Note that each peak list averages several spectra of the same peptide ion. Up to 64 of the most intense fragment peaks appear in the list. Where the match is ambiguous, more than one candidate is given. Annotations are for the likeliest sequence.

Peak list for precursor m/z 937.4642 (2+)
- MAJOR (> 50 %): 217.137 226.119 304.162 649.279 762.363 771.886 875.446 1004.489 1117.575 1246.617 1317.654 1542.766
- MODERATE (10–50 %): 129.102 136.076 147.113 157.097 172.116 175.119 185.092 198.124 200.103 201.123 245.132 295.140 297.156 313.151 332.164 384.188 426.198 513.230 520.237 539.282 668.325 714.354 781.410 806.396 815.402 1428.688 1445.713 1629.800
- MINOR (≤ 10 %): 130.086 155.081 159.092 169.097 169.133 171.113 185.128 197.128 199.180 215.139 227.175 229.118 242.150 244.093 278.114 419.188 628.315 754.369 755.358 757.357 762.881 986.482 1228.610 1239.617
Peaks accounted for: y1 175.119, y2 304.162, y3 419.188, y4 520.237, y5 649.279, y6 762.363, y7 875.446, y8 1004.489, y9 1117.575, y10 1246.617, y11 1317.654, y12 1445.713, y13 1542.766, y13++ 771.886, y14 1629.800, y14++ 815.402, b2 245.132, b3 332.164, b6 628.315, b7 757.357, y8-H2O 986.482, y10-H2O 1228.610, y12-NH3 1428.688, y12-H2O++ 714.354, y13-H2O++ 762.881, y14-H2O++ 806.396, a2 217.137, int. SP-CO 157.097, int. SP 185.092, int. PQ-CO 198.124, int. LL-CO 199.180, int. QA 200.103, int. LS 201.123, int. PQ 226.119, int. LL 227.175, int. SPQ-H2O 295.140, int. PQA 297.156, int. SPQ 313.151, int. SPQA 384.188, int. PQAE 426.198, int. PQAEL 539.282, int. PQAELE 668.325
Proposed sequence: MLSPQAELELLETDER (prob. 0.99)
Calculated monoisotopic mass: 1872.9139 Da
Bonds covered: 14 of 15
Source protein: Der GTPase-activating protein YihI (yihI, P0A8H6)
Residues the ladder does not order: M1-L2

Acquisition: Sample origin: Escherichia coli. These are HCD spectra.